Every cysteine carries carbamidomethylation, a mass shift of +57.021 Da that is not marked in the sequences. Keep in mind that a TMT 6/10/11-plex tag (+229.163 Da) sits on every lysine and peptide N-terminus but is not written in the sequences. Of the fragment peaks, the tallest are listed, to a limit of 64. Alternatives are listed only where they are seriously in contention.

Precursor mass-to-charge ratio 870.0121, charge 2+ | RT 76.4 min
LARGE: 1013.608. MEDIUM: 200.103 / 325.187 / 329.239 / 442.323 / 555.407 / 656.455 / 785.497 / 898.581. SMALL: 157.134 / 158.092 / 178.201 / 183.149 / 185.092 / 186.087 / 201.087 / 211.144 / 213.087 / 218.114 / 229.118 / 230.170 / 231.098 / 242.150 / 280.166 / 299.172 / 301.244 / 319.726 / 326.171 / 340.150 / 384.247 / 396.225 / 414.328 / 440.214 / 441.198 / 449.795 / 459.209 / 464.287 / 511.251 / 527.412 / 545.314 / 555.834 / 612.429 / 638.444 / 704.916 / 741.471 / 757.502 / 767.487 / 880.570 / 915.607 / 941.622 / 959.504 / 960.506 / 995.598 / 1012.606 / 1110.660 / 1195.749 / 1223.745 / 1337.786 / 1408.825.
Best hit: VIITEIDPINALQA (firm)
Chemical formula: C76[13C]4H136N17[15N]O24
Monoisotopic mass: 1738.0079 Da
Precursor mass error: +1.0 ppm
Bonds covered: 12 of 13
Precursor neutral mass: 1738.010 Da
Order not fixed by the main ion series: Q13-A14
Peak annotations: 158.092 (internal NA-CO); 183.149 (internal PI-CO); 185.092 (internal DP-CO); 186.087 (internal NA); 200.103 (y2-H2O); 201.087 (y2-NH3); 211.144 (internal PI); 213.087 (internal DP); 218.114 (y2); 229.118 (internal ID); 230.170 (cleaved tag); 231.098 (internal TE); 242.150 (internal LQ); 299.172 (internal INA); 301.244 (a1); 325.187 (internal PIN); 326.171 (internal IDP); 329.239 (b1); 396.225 (internal PINA); 414.328 (a2); 440.214 (internal DPIN); 442.323 (b2); 459.209 (internal TEID); 527.412 (a3); 555.407 (b3); 638.444 (b4-H2O); 656.455 (b4); 757.502 (a5); 767.487 (b5-H2O); 785.497 (b5); 880.570 (b6-H2O); 898.581 (b6); 995.598 (b7-H2O); 1013.608 (b7); 1110.660 (b8); 1195.749 (a9); 1223.745 (b9); 1337.786 (b10); 1408.825 (b11)

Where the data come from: Sample: Mus musculus. The sample: run type: fraction series; material: liver; genotype: Hlcs floxed; time: 24 h fasted; tmt mix: eGFP-injected control and iCre-injected Hlcs liver knockout; fraction: 6. Digested with trypsin. Recorded with HCD fragmentation (instrument: Orbitrap Fusion Lumos).